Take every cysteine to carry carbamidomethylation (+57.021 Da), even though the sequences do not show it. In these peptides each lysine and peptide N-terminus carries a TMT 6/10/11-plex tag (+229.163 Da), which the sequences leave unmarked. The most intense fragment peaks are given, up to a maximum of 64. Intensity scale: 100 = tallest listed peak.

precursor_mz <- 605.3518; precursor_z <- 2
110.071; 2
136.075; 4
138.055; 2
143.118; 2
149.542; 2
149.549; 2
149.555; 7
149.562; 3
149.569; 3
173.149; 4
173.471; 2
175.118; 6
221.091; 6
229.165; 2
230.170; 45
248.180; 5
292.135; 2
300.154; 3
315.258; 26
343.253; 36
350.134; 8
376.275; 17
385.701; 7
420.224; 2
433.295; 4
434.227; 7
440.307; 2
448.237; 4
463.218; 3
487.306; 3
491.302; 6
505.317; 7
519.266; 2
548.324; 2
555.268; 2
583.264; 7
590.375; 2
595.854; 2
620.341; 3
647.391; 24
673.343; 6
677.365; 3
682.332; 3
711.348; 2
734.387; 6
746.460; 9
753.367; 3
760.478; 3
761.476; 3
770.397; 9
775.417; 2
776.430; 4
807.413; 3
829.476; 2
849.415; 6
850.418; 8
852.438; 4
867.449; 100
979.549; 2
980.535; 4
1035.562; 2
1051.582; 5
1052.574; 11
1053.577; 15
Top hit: IPPPQCLR
Estimated confidence: 90%
Modifications: only the fixed ones | Molecular formula: C51[13C]4H93N14[15N]O13S | Intensity explained: 53% | Bonds covered: 5 of 7 | Organism: Chaetomium thermophilum
Peak identities: y1 175.118 | y3 448.237 | y5 673.343 | y6 770.397 | y6++ 385.701 | y7 867.449 | y7++ 434.227 | b1 343.253 | b2 440.307 | y6-NH3 753.367 | y7-NH3 850.418 | a1 315.258 | PPPQ internal 420.224 | tag ion 230.170

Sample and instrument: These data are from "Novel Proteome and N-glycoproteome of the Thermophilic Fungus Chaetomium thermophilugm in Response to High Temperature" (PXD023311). The sample was obtained from Thermochaetoides thermophila. Recorded for this sample: strain: CGMCC 3.17990; material: mycelium; medium: CCM medium; time: 3 days growth; temperature: 30, 50 and 55 °C mixed in one TMT set; fraction: 7. Proteolytic enzyme: trypsin. Instrument: Q Exactive Plus (fragmentation by HCD).